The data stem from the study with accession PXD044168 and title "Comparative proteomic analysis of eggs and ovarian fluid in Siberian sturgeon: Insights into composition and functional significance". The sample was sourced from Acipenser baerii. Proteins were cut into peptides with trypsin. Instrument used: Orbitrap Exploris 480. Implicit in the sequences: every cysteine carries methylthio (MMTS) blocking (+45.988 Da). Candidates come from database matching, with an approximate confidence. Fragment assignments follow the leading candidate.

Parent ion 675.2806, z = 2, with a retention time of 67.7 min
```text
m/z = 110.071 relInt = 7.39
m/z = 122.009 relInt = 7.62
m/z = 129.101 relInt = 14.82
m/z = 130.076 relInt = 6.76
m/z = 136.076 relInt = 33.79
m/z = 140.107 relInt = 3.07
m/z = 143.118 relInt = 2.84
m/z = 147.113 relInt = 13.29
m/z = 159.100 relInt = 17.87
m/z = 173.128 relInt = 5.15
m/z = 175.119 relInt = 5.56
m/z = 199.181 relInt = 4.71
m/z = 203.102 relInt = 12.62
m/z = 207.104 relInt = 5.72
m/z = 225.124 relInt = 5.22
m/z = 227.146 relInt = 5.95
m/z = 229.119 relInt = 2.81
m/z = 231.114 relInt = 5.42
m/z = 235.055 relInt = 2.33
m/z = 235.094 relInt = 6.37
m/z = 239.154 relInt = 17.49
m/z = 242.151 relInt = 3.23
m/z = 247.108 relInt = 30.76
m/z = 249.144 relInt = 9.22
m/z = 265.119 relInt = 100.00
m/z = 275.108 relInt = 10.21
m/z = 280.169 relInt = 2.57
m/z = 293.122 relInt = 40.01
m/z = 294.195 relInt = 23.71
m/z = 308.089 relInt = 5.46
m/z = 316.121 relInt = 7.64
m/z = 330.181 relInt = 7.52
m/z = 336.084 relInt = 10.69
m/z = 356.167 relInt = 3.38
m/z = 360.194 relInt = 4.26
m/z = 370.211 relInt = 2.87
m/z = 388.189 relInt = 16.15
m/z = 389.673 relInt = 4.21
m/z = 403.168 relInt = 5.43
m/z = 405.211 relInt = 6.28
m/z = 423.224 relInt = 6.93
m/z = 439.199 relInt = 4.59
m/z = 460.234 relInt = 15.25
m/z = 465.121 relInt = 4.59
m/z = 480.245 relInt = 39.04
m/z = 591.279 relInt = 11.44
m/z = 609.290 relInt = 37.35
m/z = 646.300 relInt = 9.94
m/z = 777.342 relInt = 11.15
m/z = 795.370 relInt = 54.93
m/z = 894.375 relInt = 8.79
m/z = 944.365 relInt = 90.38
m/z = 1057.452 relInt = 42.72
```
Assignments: y1-H2O at 129.101, immonium Y at 136.076, y1 at 147.113, a2 at 265.119, int. CW-CO at 308.089, int. CW at 336.084, b3-H2O at 388.189, y6-NH3++ at 389.673, y3-H2O at 405.211, y3 at 423.224, y4 at 480.245, y5-H2O at 591.279, y5 at 609.290, y6 at 795.370, y7 at 944.365, y8 at 1057.452
Proposed peptide: EYLCWEGEFK (99%)
Formula: C62H84N12O18S2; Intensity explained: 60%; Bond coverage: 7 of 9; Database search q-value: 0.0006; Protein match: Elongation factor 1-gamma-A-like (eef1g, A0AAD8CGI8); Position in protein: 386-395; Order taken from the database: E1-Y2, E8-F9